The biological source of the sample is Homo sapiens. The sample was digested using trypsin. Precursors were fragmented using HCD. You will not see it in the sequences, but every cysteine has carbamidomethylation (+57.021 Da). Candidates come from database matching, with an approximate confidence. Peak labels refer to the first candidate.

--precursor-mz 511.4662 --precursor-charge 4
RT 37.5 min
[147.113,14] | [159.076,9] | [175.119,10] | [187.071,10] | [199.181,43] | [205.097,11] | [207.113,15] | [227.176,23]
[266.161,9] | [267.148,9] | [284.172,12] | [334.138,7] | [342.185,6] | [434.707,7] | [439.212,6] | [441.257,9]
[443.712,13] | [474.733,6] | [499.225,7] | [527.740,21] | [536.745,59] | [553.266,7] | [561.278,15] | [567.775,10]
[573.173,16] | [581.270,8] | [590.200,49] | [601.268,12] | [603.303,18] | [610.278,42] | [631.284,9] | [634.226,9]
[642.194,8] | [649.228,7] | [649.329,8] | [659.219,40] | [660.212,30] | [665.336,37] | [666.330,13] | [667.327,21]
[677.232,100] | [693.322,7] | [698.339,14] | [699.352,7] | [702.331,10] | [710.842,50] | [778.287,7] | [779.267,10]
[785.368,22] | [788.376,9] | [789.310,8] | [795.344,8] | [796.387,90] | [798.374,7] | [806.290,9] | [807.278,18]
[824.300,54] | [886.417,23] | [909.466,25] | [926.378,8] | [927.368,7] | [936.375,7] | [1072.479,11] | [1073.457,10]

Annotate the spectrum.
677.232 (b5) | 536.745 (y9++) | 824.300 (b6) | 590.200 (b4) | 610.278 (y10++) | 659.219 (b5-H2O) | 886.417 (y7) | 785.368 (y6) | 527.740 (y9-H2O++) | 807.278 (b6-NH3) | 573.173 (b4-NH3) | 561.278 (y4) | 698.339 (y5) | 147.113 (y1) | 443.712 (y7++) | 284.172 (y2) | 601.268 (y10-H2O++) | 1072.479 (y9) | 205.097 (int. FG) | 187.071 (int. GE) | 806.290 (b6-H2O) | 267.148 (y2-NH3) | 159.076 (int. GE-CO) | 266.161 (y2-H2O) | 434.707 (y7-H2O++) | 499.225 (y8-H2O++) | 334.138 (int. FGE)

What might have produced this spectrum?
[+43.0058]-CRDDSFFGETSHNYHK (confident)

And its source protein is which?
Matrin-3 (MATR3, P43243), residues 230 to 245.

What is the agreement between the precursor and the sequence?
The theoretical value, m/z 511.4657, yields a relative error of +1.0 ppm.

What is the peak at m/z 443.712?
At m/z 443.712: y7++, corresponding to the last 7 residues (TSHNYHK), charge 2+.